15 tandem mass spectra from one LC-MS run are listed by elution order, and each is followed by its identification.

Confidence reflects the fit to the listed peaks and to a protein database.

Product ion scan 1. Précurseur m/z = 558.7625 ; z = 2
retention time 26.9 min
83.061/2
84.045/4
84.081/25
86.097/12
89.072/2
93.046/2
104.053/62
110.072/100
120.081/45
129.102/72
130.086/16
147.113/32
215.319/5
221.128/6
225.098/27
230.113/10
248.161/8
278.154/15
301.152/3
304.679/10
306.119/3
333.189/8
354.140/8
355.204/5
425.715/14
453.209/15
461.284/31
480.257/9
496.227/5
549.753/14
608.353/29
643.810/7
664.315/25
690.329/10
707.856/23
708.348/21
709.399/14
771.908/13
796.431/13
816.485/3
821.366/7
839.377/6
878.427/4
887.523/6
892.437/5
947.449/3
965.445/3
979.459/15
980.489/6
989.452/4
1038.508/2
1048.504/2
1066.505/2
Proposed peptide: HSEVPASMMK [0.99]
Peak annotations: 84.05 immonium E-H2O; 84.08 immonium K-NH3; 104.05 immonium M; 110.07 immonium H; 129.10 y1-H2O; 130.09 y1-NH3; 147.11 y1; 225.10 b2; 278.15 y2; 354.14 b3; 453.21 b4; 496.23 y4; 549.75 precursor-H2O++; 664.32 y6; 821.37 b8-H2O; 839.38 b8; 979.46 y9

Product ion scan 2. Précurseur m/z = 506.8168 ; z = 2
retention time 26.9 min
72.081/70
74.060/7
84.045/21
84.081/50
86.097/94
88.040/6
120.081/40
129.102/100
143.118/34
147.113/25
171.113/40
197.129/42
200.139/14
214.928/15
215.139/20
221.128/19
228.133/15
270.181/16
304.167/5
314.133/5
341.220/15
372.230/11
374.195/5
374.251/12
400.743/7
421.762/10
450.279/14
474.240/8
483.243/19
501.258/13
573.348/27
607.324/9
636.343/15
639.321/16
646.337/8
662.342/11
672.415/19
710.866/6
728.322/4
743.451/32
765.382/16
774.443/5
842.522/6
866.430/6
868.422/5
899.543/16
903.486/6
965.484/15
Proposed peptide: IGVAVNGVRK [0.99]
Peak annotations: 72.08 immonium V; 84.08 immonium K-NH3; 86.10 immonium L/I; 129.10 y1-H2O; 143.12 a2; 147.11 y1; 171.11 b2; 228.13 int(GVA); 270.18 b3; 341.22 b4; 372.23 y7++; 421.76 y8++; 450.28 y9++; 573.35 y5; 672.42 y6; 743.45 y7; 842.52 y8; 899.54 y9

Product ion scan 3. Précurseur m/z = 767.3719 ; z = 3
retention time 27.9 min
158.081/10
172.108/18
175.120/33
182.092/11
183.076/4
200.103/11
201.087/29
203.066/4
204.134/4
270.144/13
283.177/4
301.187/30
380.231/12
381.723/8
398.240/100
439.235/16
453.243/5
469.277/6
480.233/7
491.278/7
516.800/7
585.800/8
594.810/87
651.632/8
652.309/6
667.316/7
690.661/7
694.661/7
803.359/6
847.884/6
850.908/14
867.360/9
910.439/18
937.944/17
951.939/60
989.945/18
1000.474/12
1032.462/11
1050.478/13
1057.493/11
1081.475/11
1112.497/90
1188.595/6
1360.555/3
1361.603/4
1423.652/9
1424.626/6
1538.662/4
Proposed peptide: SDIGPARDANDPVDDRHAPPGK [0.90]
Peak annotations: 203.07 b2; 204.13 y2; 283.18 y3-H2O; 301.19 y3; 380.23 y4-H2O; 381.72 y7++; 398.24 y4; 439.24 y8++; 469.28 y5; 480.23 int(DRHA); 585.80 y11-H2O++; 594.81 y11++; 847.88 b16++; 951.94 b18++; 1112.50 b11; 1423.65 b14; 1538.66 b15

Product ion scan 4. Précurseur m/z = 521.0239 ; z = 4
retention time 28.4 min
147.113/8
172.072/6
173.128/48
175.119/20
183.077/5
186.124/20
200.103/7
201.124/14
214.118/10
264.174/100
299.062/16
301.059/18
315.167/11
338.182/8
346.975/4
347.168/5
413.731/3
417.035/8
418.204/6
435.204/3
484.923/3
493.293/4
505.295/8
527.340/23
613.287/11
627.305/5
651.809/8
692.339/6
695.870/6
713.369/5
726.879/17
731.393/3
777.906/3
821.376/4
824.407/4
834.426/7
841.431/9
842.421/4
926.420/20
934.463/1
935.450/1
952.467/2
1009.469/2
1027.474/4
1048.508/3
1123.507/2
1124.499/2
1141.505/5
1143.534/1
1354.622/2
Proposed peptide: TVNVNTPGQSEKPSDPRVR [0.90]
Peak annotations: 173.13 a2; 175.12 y1; 186.12 int(VN-CO); 201.12 b2; 214.12 int(VN); 264.17 y4++; 315.17 b3; 413.73 y7++; 484.92 y13+++; 527.34 y4; 627.31 int(PGQSEK); 726.88 y13++; 834.43 y15++

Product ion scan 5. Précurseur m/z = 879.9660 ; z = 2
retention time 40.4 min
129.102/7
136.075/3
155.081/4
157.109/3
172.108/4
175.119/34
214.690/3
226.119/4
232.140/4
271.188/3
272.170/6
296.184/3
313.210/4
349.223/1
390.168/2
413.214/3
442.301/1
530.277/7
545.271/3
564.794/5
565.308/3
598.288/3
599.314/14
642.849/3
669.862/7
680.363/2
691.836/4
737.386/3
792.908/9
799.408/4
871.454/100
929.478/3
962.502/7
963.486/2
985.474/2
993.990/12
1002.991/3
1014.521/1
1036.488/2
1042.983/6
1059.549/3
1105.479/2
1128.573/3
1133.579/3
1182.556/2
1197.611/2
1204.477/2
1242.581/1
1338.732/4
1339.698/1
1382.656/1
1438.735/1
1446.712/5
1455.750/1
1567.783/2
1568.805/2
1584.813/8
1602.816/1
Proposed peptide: RRPSLLSEFQPGSER [0.90]
Peak annotations: 155.08 int(PG); 157.11 y1-H2O; 175.12 y1; 226.12 int(QP); 296.18 b2-NH3; 313.21 b2; 545.27 y5; 599.31 b10-NH3++; 792.91 b14++; 871.45 precursor-NH3++; 1036.49 y9; 1438.74 b13-NH3; 1446.71 y13; 1455.75 b13; 1567.78 b14-NH3; 1584.81 b14; 1602.82 y14

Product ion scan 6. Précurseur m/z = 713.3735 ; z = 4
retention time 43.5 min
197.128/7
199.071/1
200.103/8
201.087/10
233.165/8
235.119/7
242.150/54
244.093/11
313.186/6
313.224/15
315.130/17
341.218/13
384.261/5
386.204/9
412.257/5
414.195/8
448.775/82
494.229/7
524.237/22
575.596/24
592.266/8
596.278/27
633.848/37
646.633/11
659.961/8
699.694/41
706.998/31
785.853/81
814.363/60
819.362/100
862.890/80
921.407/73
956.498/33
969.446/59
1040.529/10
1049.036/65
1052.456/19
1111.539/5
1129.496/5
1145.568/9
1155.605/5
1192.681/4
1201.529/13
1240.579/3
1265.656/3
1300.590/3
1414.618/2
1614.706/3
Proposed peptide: AGLVAENVGQDTEATKPSADPVIQQRR [0.90]
Peak annotations: 242.15 b3; 313.19 int(KPS); 313.22 a4; 315.13 int(AEN); 341.22 b4; 384.26 a5; 412.26 b5; 414.20 int(VAEN); 448.78 y7++; 633.85 y11++; 699.69 y19+++; 956.50 y17++; 1040.53 y19-NH3++; 1049.04 y19++

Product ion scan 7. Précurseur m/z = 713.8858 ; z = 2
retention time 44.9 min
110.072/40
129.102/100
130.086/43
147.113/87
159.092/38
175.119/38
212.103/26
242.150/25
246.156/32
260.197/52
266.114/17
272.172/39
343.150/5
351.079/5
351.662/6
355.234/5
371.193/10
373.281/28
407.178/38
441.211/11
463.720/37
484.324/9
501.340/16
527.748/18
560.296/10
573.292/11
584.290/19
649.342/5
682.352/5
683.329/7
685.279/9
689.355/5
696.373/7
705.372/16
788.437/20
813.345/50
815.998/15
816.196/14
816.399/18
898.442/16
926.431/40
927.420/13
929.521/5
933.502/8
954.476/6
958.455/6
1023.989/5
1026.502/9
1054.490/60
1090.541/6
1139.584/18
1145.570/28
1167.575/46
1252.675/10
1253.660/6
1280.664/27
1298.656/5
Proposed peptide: (-17.03)-QRESSNQIQLLK [0.99]
Peak annotations: 129.10 y1-H2O; 130.09 y1-NH3; 147.11 y1; 242.15 int(QI); 260.20 y2; 343.15 b6++; 355.23 int(IQL); 373.28 y3; 407.18 b7++; 463.72 b8++; 501.34 y4; 527.75 b9++; 584.29 b10++; 705.37 precursor-NH3++; 813.35 b7; 898.44 a8; 926.43 b8; 1026.50 a9; 1054.49 b9; 1139.58 a10; 1167.58 b10; 1280.66 b11

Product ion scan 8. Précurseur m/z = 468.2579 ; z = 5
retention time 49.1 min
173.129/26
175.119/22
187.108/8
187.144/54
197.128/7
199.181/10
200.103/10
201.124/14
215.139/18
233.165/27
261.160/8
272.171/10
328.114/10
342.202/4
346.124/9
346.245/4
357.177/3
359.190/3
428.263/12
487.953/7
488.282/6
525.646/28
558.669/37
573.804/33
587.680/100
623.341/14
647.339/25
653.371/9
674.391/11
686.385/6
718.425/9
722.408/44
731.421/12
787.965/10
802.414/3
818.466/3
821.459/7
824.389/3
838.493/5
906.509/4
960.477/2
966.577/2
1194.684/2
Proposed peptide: IIDETMAQLQDLKNQHLAKK [0.90]
Peak annotations: 199.18 a2; 342.20 b3; 346.25 y3; 653.37 y11-NH3++; 718.43 y12++; 821.46 y7-NH3; 838.49 y7; 966.58 y8; 1194.68 y10

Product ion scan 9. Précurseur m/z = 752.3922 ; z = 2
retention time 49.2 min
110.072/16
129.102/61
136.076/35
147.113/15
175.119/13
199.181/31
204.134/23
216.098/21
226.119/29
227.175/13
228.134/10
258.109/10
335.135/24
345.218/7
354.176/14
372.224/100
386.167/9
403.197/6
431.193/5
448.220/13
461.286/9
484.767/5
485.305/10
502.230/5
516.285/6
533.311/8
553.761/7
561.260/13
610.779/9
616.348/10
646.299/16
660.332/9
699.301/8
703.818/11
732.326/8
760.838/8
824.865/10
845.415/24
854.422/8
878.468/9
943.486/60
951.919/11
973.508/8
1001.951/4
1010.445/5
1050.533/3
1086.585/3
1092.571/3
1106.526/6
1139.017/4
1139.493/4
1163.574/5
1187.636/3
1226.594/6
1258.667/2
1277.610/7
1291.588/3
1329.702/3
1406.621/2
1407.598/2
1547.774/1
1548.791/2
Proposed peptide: LINGYPSVVNADNK [0.99]
Peak annotations: 129.10 y1-H2O; 136.08 immonium Y; 147.11 y1; 199.18 a2; 227.18 b2; 335.14 int(NGY); 448.22 int(INGY); 561.26 y5; 660.33 y6; 943.49 y9; 1163.57 y11; 1226.59 b12-NH3; 1277.61 y12

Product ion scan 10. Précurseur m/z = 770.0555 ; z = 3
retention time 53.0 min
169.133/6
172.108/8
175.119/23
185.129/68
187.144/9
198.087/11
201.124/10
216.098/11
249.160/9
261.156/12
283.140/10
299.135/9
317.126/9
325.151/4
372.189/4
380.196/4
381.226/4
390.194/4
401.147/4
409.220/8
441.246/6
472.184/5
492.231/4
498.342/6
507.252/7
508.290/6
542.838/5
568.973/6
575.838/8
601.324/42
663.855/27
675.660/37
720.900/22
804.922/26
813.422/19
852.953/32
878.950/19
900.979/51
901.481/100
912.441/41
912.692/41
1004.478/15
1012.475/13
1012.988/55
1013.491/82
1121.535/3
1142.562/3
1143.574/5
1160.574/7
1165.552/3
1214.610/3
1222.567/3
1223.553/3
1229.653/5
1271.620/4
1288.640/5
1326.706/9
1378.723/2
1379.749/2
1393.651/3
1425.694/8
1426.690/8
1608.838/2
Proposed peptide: LAVPDGMAKHQFPHFLEENK [0.90]
Peak annotations: 185.13 b2; 261.16 y2; 372.19 y3-H2O; 390.19 y3; 401.15 int(PDGM); 472.18 int(PDGMA); 507.25 y8++; 675.66 y17+++; 1004.48 y17-NH3++; 1012.99 y17++; 1013.49 y17++ isotope; 1142.56 y9-H2O; 1160.57 y9; 1288.64 y10; 1425.69 y11; 1426.69 y11 isotope

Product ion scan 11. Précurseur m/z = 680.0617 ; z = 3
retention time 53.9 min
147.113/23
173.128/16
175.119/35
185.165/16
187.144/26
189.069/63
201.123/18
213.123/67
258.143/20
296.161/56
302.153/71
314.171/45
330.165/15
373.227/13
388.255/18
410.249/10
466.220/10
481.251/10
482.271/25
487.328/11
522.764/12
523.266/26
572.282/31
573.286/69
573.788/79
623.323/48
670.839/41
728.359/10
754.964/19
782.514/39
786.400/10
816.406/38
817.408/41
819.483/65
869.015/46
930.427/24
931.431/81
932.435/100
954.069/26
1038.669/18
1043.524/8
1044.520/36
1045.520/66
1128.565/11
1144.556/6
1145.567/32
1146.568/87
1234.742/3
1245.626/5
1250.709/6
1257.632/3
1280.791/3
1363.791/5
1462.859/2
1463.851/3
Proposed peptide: MGLVEDLNKGAKPVVVLQK [0.99]
Peak annotations: 147.11 y1; 189.07 b2; 258.14 y2-NH3; 302.15 b3; 388.26 y3; 487.33 y4; 754.96 y14++; 782.51 y7; 819.48 y15++; 869.02 y16++; 954.07 y18++; 1038.67 y10; 1128.57 b11

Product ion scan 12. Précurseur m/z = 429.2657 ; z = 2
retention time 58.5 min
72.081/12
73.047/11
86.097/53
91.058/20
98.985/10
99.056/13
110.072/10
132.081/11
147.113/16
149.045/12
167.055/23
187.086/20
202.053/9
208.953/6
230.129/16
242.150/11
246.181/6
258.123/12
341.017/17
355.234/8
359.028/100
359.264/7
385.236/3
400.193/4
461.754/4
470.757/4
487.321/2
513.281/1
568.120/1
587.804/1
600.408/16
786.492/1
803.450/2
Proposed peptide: AWLQLVK [0.99]
Peak annotations: 72.08 immonium V; 86.10 immonium L/I; 147.11 y1; 230.13 a2; 246.18 y2; 258.12 b2; 355.23 int(LQL); 359.26 y3; 385.24 y6-NH3++; 487.32 y4; 600.41 y5; 786.49 y6

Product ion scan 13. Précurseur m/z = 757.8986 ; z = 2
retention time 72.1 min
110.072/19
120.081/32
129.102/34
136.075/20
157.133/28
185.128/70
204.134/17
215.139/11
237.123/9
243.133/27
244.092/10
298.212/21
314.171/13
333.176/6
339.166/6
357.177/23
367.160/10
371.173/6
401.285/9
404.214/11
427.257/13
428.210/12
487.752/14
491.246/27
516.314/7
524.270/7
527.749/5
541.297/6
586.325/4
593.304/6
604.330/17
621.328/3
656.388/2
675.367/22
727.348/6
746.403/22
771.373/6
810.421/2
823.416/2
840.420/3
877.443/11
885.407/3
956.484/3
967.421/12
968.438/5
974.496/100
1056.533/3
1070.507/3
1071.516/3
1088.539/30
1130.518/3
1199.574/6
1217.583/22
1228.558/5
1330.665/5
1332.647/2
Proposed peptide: LAIENPMAALSAEGK [0.99]
Peak annotations: 129.10 y1-H2O; 157.13 a2; 185.13 b2; 204.13 y2; 215.14 int(IE-CO); 243.13 int(IE); 244.09 int(EN); 298.21 b3; 314.17 int(AIE); 333.18 y3; 339.17 int(IEN-H2O); 357.18 int(IEN); 371.17 int(PMAA); 404.21 y4; 427.26 b4; 428.21 int(AIEN); 487.75 y10++; 491.25 y5; 524.27 b5-NH3; 541.30 b5; 586.33 y6-H2O; 604.33 y6; 621.33 b6-NH3; 675.37 y7; 746.40 y8; 840.42 b8; 877.44 y9; 956.48 y10-H2O; 974.50 y10; 1071.52 y11-NH3; 1088.54 y11; 1199.57 y12-H2O; 1217.58 y12; 1330.67 y13

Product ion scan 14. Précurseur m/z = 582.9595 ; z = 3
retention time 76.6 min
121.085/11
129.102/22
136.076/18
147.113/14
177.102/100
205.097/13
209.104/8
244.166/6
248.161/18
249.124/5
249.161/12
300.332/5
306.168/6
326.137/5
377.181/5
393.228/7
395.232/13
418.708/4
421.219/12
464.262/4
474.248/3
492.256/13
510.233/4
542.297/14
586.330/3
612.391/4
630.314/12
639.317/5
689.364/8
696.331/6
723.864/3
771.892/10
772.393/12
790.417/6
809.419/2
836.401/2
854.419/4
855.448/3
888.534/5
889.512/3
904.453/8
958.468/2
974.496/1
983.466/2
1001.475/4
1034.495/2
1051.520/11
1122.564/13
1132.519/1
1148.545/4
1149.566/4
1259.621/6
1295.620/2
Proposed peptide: GFPSVHAFNTFFFTK [0.99]
Peak annotations: 129.10 y1-H2O; 147.11 y1; 177.10 a2; 205.10 b2; 209.10 int(HA); 248.16 y2; 249.12 int(TF); 395.23 y3; 421.22 int(PSVH); 492.26 int(PSVHA); 510.23 int(FNTF); 542.30 y4; 630.31 y10++; 689.36 y5; 771.89 y13++; 772.39 y13++ isotope; 790.42 y6; 904.45 y7; 1034.50 y8-NH3; 1051.52 y8; 1122.56 y9; 1259.62 y10

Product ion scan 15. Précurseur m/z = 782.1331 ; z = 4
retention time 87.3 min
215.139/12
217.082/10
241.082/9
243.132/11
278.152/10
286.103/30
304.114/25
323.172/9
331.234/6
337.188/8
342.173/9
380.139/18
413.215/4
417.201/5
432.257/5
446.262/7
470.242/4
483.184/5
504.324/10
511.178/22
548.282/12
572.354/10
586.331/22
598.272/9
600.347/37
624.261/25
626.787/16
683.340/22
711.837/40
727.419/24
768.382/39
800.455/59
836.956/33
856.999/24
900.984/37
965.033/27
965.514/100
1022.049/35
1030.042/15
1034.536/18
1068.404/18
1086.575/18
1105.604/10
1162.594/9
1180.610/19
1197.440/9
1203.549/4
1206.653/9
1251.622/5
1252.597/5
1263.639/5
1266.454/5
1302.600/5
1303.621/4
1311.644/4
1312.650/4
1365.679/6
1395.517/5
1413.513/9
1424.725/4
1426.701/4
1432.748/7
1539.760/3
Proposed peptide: (-17.03)-QMHMIGEEEESEIFGLRFPLSHVDALK [0.90]
Peak annotations: 331.23 y3; 380.14 b3; 446.26 y4; 483.18 a4; 511.18 b4; 624.26 b5; 800.46 y14++; 857.00 y15++; 965.03 y17++; 1068.40 b9; 1197.44 b10; 1251.62 y22++; 1266.45 b11-H2O; 1395.52 b12-H2O; 1413.51 b12

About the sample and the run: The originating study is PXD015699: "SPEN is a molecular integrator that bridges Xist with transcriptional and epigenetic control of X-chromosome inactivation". Sample organism: Mus musculus. Sample details: material: nuclear extract; extract: GFP-trap immunoprecipitate. The digesting enzyme was trypsin. Spectra from Q Exactive HF-X, fragmentation method HCD.